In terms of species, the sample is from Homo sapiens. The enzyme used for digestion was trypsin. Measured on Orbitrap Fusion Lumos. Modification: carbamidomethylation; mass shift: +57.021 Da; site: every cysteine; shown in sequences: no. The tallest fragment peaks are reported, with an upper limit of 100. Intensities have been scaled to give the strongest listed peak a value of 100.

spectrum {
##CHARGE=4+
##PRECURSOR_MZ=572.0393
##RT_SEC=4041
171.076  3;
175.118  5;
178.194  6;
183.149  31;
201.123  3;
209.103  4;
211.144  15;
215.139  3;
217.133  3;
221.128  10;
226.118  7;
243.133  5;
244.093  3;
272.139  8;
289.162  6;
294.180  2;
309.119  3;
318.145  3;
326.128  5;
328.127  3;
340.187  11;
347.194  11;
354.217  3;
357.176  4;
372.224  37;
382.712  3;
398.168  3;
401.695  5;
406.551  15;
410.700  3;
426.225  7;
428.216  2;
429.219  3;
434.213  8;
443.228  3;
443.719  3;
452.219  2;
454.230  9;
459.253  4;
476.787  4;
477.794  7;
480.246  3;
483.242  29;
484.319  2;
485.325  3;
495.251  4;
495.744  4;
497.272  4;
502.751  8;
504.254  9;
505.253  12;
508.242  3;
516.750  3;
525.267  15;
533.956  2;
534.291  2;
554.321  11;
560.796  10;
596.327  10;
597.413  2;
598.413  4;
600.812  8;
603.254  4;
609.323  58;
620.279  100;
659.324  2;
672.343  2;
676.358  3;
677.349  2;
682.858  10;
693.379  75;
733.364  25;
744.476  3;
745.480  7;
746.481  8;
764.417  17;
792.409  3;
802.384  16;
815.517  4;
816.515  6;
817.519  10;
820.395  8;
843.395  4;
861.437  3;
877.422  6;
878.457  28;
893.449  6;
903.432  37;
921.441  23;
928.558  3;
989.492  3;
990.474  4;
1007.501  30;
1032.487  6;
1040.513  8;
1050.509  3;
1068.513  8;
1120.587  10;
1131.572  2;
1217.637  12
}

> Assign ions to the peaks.
175.118 y1
289.162 y2
426.225 y3
483.242 y4
596.327 y5
693.379 y6
347.194 y6 2+
764.417 y7
382.712 y7 2+
878.457 y8
1007.501 y9
504.254 y9 2+
1120.587 y10
560.796 y10 2+
1217.637 y11
609.323 y11 2+
406.551 y11 3+
682.858 y12 2+
434.213 b3
505.253 b4
620.279 b5
733.364 b6
820.395 b7
410.700 b7 2+
921.441 b8
1068.513 b9
676.358 y6-NH3
861.437 y8-NH3
989.492 y9-H2O
990.474 y9-NH3
495.251 y9-H2O 2+
495.744 y9-NH3 2+
600.812 y11-NH3 2+
603.254 b5-NH3
802.384 b7-H2O
401.695 b7-H2O 2+
903.432 b8-H2O
452.219 b8-H2O 2+
1050.509 b9-H2O
893.449 b16-NH3 2+
1040.513 a9
183.149 internal-PL-CO
201.123 internal-IS
211.144 internal-PL
215.139 internal-LE-CO
243.133 internal-LE
244.093 internal-EN
340.187 internal-PLE
357.176 internal-LEN
428.216 internal-LENA
454.230 internal-PLEN
525.267 internal-PLENA

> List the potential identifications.
* RYNADISTFPLENAPIGHNR 99%

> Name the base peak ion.
m/z 620.279 corresponds to b5, i.e. the first 5 residues (RYNAD), charge 1+.

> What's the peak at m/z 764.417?
The m/z 764.417 peak is y7, meaning the last 7 residues (APIGHNR), charge 1+.